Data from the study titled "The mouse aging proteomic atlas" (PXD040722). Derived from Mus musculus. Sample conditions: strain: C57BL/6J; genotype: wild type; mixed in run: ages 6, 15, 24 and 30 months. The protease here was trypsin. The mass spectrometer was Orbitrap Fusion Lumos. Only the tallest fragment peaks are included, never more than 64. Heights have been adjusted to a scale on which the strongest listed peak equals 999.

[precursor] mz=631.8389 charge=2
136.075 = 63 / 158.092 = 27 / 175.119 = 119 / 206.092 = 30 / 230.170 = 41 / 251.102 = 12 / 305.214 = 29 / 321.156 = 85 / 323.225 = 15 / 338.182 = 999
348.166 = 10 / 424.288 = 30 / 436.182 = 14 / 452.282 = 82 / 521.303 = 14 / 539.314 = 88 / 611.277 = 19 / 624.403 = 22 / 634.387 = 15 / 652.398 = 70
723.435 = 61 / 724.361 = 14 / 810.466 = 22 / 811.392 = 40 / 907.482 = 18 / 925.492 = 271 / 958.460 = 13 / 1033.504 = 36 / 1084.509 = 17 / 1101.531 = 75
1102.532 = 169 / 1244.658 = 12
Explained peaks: 175.119 y1, 338.182 y2, 611.277 y5, 724.361 y6, 811.392 y7, 452.282 b1, 539.314 b2, 652.398 b3, 723.435 b4, 810.466 b5, 925.492 b6, 158.092 y1-NH3, 321.156 y2-NH3, 436.182 y3-NH3, 521.303 b2-H2O, 634.387 b3-H2O, 907.482 b6-H2O, 424.288 a1, 624.403 a3, 136.075 imm Y, 305.214 intact tag
Top candidate: (tmtpro)-FSIASDYR
Confidence: 99%
Could also be: none
Formula: C51[13C]7H88N12[15N]2O17
Matched intensity: 83%
Bond coverage: 7 of 7
Organism: Mus musculus